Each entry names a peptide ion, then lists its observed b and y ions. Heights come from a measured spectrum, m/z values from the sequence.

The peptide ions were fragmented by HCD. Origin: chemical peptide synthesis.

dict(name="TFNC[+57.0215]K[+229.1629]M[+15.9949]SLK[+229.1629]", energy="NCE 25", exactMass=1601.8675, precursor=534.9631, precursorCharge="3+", data=[(249.123, 290, "b2"), (362.217, 50, "y4^2+"), (363.166, 70, "b3"), (376.276, 519, "y1"), (440.731, 140, "b5^2+"), (489.360, 340, "y2"), (514.249, 80, "b6^2+"), (523.197, 30, "b4"), (540.846, 350, "y5^2+"), (557.765, 60, "b7^2+"), (576.392, 490, "y3"), (614.307, 70, "b8^2+"), (620.862, 400, "y6^2+"), (677.883, 999, "y7^2+"), (723.427, 240, "y4"), (751.417, 20, "y8^2+"), (880.455, 40, "b5")])

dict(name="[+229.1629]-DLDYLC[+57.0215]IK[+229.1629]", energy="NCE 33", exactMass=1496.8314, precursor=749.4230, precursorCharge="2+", data=[(345.197, 529, "b1"), (376.276, 619, "y1"), (458.281, 190, "b2"), (489.360, 220, "y2"), (573.308, 999, "b3"), (649.390, 330, "y3"), (736.371, 240, "b4"), (762.474, 170, "y4"), (849.456, 170, "b5"), (925.538, 340, "y5"), (1009.486, 120, "b6"), (1040.565, 90, "y6"), (1122.570, 70, "b7"), (1153.649, 80, "y7")])

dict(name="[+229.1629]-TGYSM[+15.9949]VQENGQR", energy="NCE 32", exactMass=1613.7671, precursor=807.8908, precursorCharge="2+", data=[(175.119, 999, "y1"), (303.178, 55, "y2"), (331.218, 652, "b1"), (360.199, 166, "y3"), (388.239, 264, "b2"), (474.242, 833, "y4"), (551.303, 500, "b3"), (603.284, 180, "y5"), (638.335, 250, "b4"), (731.343, 278, "y6"), (785.370, 416, "b5"), (830.411, 222, "y7"), (884.439, 319, "b6"), (1012.497, 208, "b7"), (1064.479, 153, "y9"), (1141.540, 319, "b8"), (1284.564, 291, "y11"), (1440.663, 166, "b11")])

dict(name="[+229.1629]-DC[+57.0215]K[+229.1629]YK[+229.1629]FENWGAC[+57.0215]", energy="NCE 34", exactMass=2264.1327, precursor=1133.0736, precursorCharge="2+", data=[(179.048, 220, "y1"), (250.086, 80, "y2"), (345.197, 450, "b1"), (493.186, 90, "y4"), (505.228, 70, "b2"), (765.441, 240, "b6^2+"), (829.963, 619, "b7^2+"), (862.486, 180, "b3"), (886.984, 999, "b8^2+"), (960.979, 240, "y11^2+"), (980.024, 380, "b9^2+"), (1008.534, 579, "b10^2+"), (1025.549, 180, "b4"), (1044.053, 380, "b11^2+"), (1240.598, 100, "y8"), (1658.918, 60, "b7")])